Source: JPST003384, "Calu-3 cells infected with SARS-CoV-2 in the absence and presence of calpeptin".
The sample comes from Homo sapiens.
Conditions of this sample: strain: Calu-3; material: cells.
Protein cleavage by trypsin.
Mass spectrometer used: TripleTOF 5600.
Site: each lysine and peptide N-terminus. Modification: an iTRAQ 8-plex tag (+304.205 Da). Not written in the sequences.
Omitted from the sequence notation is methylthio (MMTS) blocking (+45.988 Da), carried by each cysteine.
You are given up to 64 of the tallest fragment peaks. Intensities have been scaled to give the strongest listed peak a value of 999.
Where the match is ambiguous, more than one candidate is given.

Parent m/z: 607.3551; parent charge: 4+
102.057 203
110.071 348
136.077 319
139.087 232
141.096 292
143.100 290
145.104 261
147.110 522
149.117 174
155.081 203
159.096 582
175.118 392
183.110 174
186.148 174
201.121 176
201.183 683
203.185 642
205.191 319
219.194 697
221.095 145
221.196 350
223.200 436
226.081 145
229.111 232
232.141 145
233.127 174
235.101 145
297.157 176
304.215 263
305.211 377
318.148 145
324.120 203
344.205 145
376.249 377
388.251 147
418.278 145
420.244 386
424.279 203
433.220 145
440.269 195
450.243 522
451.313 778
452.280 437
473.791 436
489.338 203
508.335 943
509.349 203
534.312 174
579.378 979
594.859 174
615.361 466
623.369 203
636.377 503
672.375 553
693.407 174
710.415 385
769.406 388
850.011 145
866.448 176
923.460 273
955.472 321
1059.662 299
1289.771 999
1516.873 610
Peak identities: 305.211 intact tag, 424.279 a1, 451.313 y1, 452.280 b1, 473.791 b5++, 508.335 y2, 579.378 y3, 594.859 b7++, 636.377 b8-H2O++, 693.407 b9-NH3++, 710.415 y4, 850.011 b12-H2O++, 1059.662 b6, 1289.771 b8, 1516.873 b10
Leading candidate: FRPLQLETINVTMAGK
Reliability: 99%
Mods: only the fixed ones
Elemental formula: C95[13C]14H184N28[15N]2O29S
Calculated mass: 2425.3977 Da
Precursor mass error: -2.6 ppm
From protein: ATP-dependent DNA helicase Q1 (RECQL, P46063)
Position in protein: 92-107
Species: Homo sapiens
Order not shown by the fragments: R2-Q5, I9-N10, V11-T12